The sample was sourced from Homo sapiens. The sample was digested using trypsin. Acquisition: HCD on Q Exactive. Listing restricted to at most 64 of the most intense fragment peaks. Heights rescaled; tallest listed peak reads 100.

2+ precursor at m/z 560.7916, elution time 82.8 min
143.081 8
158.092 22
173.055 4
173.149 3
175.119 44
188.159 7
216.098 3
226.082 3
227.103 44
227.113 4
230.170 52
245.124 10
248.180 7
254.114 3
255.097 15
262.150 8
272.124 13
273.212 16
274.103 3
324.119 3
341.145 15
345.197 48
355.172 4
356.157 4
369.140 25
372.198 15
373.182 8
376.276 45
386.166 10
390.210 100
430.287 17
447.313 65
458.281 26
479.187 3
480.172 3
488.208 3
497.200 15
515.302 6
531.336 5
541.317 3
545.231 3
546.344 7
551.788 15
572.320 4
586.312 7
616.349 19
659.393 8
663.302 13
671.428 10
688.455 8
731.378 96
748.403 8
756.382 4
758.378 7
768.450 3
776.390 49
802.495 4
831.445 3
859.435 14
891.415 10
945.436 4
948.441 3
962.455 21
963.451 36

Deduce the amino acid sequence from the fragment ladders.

The uncharged mass of the precursor at m/z 560.7916 (2+) is 1119.569 Da.

y ladder from the C-terminus, baseline water + proton = 19.018:
y1 175.119: +156.101 = R
y2 262.150: +87.031 = S
y3 390.210: +128.060 = Q
y ion 663.302: +273.092 = a gap that may be S + W (this step gives no order)
y ion 776.390: +113.088 = L/I
End of the y ladder to MH+: 344.19 = D with the terminal +229.16

b fragments, read from the N-terminus, starting with one proton (1.007):
b1 345.197: +344.190 = D with the terminal +229.16
b2 458.281: +113.084 = L/I
b4 616.349: +158.068 = a gap that may be A + S, or G + T (this step gives no order)
b5 731.378: +115.029 = D
b6 859.435: +128.057 = Q
Whole peptide (MH+, less water) minus the last b ion: 243.13 = a gap that may be R + S (this step gives no order)

The steps fix (tmt)-DL[158.068]DQSR, where a mass stands for residues that they leave open. L is written for L/I.

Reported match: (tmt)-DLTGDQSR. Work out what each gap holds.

158.068 Da is TG, whose residues add up to 158.069.
Calculated mass 1119.572 Da; observed 1119.569 Da.

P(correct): 0.99
What each peak is:
- 158.092: y1-NH3
- 173.055: int. GD
- 175.119: y1
- 216.098: int. QS
- 230.170: whole tag
- 245.124: y2-NH3
- 262.150: y2
- 274.103: int. TGD
- 345.197: b1
- 372.198: y3-H2O
- 373.182: y3-NH3
- 390.210: y3
- 430.287: a2
- 458.281: b2
- 488.208: y4-NH3
- 531.336: a3
- 541.317: b3-H2O
- 545.231: y5-NH3
- 551.788: precursor-H2O^2
- 616.349: b4
- 663.302: y6
- 731.378: b5
- 758.378: y7-H2O
- 776.390: y7
- 831.445: a6
- 859.435: b6